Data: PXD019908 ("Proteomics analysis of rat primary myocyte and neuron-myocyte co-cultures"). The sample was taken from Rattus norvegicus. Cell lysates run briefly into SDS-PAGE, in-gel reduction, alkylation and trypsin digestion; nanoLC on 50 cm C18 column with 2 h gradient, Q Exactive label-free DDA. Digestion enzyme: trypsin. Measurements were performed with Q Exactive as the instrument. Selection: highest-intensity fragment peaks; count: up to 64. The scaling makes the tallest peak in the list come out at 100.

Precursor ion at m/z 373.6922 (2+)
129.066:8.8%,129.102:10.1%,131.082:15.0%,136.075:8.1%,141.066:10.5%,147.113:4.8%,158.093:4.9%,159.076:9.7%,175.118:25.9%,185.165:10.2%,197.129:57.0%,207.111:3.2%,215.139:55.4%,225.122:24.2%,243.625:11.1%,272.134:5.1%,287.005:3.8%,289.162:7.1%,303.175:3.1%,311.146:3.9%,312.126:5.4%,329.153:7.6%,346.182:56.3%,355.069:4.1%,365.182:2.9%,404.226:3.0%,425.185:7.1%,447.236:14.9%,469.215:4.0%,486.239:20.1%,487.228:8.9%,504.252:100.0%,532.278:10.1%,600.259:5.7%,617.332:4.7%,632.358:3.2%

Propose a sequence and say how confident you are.
ELGTGNR - 99%

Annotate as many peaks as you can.
int. GT-CO (131.08) | int. GT-H2O (141.07) | y1-NH3 (158.09) | int. GT (159.08) | y1 (175.12) | a2 (215.14) | b2-H2O (225.12) | y5-H2O++ (243.63) | y2-NH3 (272.13) | y2 (289.16) | y3-NH3 (329.15) | y3 (346.18) | precursor-NH3++ (365.18) | y4 (447.24) | y5-H2O (486.24) | y5-NH3 (487.23) | y5 (504.25) | y6 (617.33)